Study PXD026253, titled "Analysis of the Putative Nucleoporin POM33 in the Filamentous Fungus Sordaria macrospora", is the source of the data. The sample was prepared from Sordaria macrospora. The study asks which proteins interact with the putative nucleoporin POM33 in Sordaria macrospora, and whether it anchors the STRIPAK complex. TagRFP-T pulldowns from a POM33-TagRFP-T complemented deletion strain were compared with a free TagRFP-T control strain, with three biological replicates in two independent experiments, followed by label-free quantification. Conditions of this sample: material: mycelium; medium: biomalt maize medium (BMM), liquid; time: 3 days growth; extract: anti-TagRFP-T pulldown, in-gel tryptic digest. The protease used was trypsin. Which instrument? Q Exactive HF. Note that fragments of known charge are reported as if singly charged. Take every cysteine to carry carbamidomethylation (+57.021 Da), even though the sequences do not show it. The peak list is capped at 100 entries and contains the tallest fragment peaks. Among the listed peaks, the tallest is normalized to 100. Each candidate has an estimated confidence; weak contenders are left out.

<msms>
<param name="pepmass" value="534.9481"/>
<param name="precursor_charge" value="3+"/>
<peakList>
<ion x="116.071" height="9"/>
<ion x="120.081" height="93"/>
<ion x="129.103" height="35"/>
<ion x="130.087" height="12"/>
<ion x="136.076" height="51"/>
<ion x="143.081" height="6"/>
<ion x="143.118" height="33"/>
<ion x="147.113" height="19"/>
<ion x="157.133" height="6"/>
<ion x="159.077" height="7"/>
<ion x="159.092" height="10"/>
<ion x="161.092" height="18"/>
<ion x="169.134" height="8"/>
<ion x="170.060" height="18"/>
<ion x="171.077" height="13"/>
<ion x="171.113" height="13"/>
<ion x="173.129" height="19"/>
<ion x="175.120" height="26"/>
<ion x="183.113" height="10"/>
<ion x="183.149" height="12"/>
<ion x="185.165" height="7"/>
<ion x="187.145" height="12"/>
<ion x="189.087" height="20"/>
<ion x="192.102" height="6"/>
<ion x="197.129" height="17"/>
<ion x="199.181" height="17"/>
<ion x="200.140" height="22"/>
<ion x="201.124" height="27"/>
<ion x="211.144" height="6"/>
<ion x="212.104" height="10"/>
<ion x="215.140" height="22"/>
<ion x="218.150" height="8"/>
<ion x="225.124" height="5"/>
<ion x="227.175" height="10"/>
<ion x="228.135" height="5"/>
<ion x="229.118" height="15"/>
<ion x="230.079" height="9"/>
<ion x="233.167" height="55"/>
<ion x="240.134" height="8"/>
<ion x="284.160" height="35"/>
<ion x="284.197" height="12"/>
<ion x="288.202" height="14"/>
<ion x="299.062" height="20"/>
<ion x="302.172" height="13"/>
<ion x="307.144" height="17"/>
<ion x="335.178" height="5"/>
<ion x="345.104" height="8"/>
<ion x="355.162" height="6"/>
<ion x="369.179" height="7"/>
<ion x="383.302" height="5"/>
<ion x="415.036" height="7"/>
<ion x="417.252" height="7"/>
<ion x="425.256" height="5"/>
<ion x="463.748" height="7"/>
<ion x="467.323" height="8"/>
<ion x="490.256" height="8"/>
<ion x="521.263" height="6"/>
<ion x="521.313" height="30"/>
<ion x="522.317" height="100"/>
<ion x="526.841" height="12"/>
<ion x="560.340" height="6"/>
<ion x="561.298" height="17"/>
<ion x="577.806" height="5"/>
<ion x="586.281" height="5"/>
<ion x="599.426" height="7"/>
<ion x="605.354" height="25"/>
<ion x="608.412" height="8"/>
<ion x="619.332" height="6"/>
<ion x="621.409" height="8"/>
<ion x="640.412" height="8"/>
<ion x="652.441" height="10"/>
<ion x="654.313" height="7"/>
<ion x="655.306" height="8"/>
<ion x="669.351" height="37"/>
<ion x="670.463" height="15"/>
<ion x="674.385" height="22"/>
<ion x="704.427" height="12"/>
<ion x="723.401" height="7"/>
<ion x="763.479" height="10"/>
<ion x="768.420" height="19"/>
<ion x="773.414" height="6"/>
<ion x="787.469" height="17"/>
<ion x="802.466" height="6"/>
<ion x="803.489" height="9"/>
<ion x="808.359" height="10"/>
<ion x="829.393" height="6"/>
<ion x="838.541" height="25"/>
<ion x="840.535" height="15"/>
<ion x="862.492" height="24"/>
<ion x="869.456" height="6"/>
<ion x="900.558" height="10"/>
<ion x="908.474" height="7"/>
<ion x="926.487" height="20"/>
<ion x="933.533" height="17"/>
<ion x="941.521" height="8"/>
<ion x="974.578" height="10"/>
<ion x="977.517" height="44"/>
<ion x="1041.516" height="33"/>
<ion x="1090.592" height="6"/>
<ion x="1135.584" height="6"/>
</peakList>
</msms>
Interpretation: TSLFLDGTVM[+15.9949]PHLR
Confidence in the match: 99%
Elemental formula: C71H115N19O21S
Calculated mass: 1601.8236 Da
Precursor mass error: -0.7 ppm
Explained intensity: 37%
Species: Sordaria macrospora
Order not shown by the fragments: T1-S2
Peak labels:
mz,ion
522.317,y4
120.081,imm(F)
977.517,y9-CH4SO
669.351,y5
284.160,b3-H2O
1041.516,y9
175.120,y1
605.354,y5-CH4SO
862.492,y8-CH4SO
926.487,y8
189.087,b2
768.420,y6
161.092,a2
288.202,y2
302.172,b3
171.077,b2-H2O
908.474,y8-H2O
463.748,y8^2
521.263,y9^2
869.456,y7
425.256,y3
577.806,y10^2
335.178,y5^2